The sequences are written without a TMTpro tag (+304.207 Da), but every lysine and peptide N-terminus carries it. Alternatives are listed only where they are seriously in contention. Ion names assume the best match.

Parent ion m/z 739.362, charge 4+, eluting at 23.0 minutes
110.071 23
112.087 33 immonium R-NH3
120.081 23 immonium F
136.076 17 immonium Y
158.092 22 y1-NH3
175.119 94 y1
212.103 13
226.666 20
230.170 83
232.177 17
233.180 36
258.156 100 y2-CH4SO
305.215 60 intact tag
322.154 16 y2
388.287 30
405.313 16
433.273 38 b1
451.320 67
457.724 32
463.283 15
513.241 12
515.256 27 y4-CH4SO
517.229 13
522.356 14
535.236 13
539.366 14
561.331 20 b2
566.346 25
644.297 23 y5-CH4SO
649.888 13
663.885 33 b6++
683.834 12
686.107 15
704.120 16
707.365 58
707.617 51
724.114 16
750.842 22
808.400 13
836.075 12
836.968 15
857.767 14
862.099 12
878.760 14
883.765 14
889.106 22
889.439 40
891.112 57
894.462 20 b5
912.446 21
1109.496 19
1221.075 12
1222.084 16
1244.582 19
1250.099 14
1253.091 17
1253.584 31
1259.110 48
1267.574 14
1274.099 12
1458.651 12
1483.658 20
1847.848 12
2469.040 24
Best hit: QQEGFKPNYM(+15.99)ENREQEM(+15.99)R (confidence 0.90)
Protein match: Paraspeckle component 1 (PSPC1, Q8WXF1)
Location: 375-392
Organism: Homo sapiens
Precursor neutral mass: 2953.419 Da

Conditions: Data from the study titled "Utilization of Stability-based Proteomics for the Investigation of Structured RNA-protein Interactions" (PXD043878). This sample is of Homo sapiens origin. Sample conditions: strain: LNCaP; material: nuclear lysate. Protein cleavage by trypsin. Tandem mass spectra were obtained on Orbitrap Exploris 480 by means of HCD fragmentation.